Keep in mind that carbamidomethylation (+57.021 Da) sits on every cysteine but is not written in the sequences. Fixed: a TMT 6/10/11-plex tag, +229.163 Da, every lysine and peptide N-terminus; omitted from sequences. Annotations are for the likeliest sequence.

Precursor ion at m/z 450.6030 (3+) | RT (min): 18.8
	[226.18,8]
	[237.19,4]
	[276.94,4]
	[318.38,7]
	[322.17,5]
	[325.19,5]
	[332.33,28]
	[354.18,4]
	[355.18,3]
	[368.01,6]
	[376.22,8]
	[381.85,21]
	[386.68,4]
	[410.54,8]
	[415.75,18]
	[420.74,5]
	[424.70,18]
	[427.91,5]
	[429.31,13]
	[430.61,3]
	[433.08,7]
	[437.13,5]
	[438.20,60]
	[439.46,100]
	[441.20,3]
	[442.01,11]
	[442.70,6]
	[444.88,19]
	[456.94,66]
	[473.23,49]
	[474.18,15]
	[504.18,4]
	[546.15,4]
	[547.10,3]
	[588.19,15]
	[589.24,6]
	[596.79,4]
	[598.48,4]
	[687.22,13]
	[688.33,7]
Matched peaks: y1+ = 376.22, y2+ = 473.23, y3+ = 588.19, y4+ = 687.22, y6++ = 456.94, b2+ = 438.20, b4++ = 332.33, b5++ = 381.85, b6++ = 439.46, prec-H2O+++ = 444.88, y2+ isotope = 474.18, y3+ isotope = 589.24, y4+ isotope = 688.33
Peptide call: AHPQVDPK (prob. 99%)
Modified residues: only the fixed ones | Elemental formula: C55[13C]8H102N14[15N]2O16 | Error: +0.2 ppm | Bonds covered: 5 of 7 | Observed mass: 1348.787 Da

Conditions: The sample is from Mus musculus. Digest: trypsin. Fragmentation | CID. Fragment m/z values are accurate only to about 0.5.